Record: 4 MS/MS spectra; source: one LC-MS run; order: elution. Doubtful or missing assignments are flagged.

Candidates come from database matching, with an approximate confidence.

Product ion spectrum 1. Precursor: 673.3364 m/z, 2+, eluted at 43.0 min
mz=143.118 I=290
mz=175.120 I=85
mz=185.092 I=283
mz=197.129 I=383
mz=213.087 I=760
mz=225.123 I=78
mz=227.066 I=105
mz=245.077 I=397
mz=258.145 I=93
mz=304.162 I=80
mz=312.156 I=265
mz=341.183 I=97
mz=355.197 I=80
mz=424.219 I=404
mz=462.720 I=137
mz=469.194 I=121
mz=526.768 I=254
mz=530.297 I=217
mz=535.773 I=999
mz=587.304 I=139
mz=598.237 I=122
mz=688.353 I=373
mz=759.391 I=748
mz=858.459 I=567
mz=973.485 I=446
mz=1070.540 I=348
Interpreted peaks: nothing assigned
Possible peptides: none found

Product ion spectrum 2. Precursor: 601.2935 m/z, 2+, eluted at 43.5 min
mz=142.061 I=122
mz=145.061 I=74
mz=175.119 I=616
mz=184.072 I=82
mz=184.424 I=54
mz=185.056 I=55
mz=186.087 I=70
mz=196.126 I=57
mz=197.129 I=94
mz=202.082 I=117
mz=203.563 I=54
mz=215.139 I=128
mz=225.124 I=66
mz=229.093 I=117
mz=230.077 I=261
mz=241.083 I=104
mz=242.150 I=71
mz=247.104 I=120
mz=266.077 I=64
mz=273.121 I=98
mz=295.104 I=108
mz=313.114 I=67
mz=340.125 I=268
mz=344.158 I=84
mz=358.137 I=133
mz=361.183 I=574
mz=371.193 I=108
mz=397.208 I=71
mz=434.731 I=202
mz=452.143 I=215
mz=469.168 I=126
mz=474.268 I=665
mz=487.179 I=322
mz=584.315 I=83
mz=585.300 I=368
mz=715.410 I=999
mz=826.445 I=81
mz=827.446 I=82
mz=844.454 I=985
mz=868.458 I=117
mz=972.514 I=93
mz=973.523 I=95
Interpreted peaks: nothing assigned
Possible peptides: no confident match

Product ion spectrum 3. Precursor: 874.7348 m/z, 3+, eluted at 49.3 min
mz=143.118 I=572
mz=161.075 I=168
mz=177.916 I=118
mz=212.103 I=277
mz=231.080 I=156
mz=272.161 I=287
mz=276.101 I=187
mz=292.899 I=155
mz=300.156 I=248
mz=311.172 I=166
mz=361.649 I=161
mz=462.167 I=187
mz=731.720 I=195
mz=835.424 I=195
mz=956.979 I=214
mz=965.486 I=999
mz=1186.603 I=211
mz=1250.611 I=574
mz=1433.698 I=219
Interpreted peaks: nothing assigned
Possible peptides: no peptide assigned

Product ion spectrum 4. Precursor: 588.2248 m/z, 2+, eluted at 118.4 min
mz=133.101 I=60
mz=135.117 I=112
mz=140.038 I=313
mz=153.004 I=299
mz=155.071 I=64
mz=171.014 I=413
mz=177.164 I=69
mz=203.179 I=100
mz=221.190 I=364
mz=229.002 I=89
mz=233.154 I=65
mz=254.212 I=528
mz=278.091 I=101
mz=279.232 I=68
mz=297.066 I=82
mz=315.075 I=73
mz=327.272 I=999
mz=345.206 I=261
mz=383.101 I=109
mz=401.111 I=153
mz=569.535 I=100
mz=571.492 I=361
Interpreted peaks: nothing assigned
Possible peptides: no reliable match

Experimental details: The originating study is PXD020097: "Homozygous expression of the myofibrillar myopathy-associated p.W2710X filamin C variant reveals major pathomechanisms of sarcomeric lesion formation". The sample was prepared from Mus musculus. The sample: material: soleus muscle fiber sarcoplasm, laser-microdissected; extract: tryptic digest. For digestion, trypsin was used. The experiment used Q Exactive as its mass spectrometer.